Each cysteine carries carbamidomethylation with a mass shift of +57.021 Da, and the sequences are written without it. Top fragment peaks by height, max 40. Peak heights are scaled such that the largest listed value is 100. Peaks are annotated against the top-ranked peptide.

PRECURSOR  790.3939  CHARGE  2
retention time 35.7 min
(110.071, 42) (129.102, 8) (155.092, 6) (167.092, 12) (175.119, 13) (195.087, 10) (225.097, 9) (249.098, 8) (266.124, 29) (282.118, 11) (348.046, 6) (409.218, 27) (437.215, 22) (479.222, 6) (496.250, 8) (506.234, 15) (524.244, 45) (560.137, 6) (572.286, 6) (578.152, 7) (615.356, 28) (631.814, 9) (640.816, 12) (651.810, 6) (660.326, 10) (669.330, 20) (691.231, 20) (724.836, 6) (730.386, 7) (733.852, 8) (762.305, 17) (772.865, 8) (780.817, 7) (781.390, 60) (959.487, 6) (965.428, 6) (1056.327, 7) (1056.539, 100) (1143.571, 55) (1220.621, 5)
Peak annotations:
175.119 y1
615.356 y6
730.386 y7
959.487 y9
1056.539 y10
1143.571 y11
572.286 y11^2
640.816 y12^2
669.330 y13^2
733.852 y14^2
437.215 b4
524.244 b5
965.428 b9
631.814 y12-H2O^2
660.326 y13-H2O^2
724.836 y14-H2O^2
506.234 b5-H2O
409.218 a4
496.250 a5
781.390 precursor-H2O^2
167.092 GH-CO internal
195.087 GH internal
225.097 HS internal
282.118 GHS internal
110.071 imm H
Top candidate: LEGHSPTQDGGVLNR [very high]
Elemental formula: C65H106N22O24 | Error: -1.1 ppm | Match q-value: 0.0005

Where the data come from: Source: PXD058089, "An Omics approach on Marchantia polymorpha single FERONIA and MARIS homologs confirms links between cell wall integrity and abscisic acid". Sample origin: Marchantia polymorpha. The sample: run type: fraction series; material: thallus with rhizoids; pooled conditions: Tak-1, Tak-2, Mpfer-1, Mpmri-1; extract: strong cation exchange fractionation; fraction: SCX fraction 8. The protease used was trypsin. Fragmentation: HCD; instrument: Q Exactive Plus.